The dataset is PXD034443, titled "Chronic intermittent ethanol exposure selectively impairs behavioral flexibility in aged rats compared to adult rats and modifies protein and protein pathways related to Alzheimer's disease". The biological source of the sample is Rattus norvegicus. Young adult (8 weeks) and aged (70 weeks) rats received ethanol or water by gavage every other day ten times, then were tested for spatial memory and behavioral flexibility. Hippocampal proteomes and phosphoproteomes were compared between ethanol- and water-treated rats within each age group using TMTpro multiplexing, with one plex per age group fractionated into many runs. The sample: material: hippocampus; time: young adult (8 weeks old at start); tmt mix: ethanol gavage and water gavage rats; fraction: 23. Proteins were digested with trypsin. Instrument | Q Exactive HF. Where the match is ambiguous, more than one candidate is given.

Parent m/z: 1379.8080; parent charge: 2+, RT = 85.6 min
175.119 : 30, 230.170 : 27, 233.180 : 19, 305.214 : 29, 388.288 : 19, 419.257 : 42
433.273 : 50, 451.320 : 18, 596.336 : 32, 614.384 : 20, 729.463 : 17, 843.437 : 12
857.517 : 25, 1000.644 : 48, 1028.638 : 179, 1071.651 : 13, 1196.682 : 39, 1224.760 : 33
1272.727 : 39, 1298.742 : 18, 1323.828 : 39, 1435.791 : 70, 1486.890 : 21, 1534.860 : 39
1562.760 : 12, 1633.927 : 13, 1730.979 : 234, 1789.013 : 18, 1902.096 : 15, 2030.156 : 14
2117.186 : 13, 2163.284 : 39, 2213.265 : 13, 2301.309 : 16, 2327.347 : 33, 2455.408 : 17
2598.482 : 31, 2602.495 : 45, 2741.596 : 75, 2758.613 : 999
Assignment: (tmtpro)-QYK(tmtpro)PVVYSNTIQSLAAIVR (very high)
Modified residues: a TMTpro tag on the N-terminus and a TMTpro tag on K3
Precursor mass error: -0.9 ppm
Intensity explained: 82%
Bonds covered: 14 of 18
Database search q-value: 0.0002
Protein's organism: Rattus norvegicus
Neutral mass: 2757.601 Da
Order not shown by the fragments: S8-N9, L14-A15, A16-V18
Peak labels:
y1 175.12
cleaved tag 305.21
b1 433.27
b2 596.34
y7 729.46
y8 857.52
a3 1000.64
b3 1028.64
y10 1071.65
b5 1224.76
y12 1272.73
b6 1323.83
y13 1435.79
b7 1486.89
y14 1534.86
y15 1633.93
y16 1730.98
b10 1789.01
b11 1902.10
b12 2030.16
b13 2117.19
y17 2163.28
b15 2301.31
parent 2758.61